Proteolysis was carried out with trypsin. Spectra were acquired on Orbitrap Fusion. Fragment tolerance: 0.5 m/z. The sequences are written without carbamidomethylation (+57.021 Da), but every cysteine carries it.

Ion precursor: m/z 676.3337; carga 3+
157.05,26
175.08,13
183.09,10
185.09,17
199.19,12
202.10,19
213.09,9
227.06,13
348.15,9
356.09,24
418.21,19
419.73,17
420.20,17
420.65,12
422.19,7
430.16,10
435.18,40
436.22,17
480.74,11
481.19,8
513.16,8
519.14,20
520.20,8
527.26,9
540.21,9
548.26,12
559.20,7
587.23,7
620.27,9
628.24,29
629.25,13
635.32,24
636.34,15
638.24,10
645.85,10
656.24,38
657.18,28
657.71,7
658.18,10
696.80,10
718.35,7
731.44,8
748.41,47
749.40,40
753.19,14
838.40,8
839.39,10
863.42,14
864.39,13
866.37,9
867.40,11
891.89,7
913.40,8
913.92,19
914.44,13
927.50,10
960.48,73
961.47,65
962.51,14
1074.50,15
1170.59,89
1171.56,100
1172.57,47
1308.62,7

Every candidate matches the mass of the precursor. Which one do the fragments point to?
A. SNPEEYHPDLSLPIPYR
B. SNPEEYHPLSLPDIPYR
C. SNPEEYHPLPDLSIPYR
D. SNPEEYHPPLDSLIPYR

Candidate C. The matched b and y ions number 8 for A, 8 for B, 12 for C and 8 for D.

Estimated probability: 0.99
Fragment assignments: 157.05 [y(1)-H2O], 175.08 [y(1)], 185.09 [b(2)-NH3], 202.10 [b(2)], 418.21 [y(3)-NH3], 435.18 [y(3)], 480.74 [y(8) 2+], 540.21 [b(5)-NH3], 548.26 [y(4)], 635.32 [y(5)], 696.80 [b(12) 2+], 748.41 [y(6)], 839.39 [b(7)-H2O], 863.42 [y(7)], 913.92 [y(15) 2+], 960.48 [y(8)], 1170.59 [y(10)]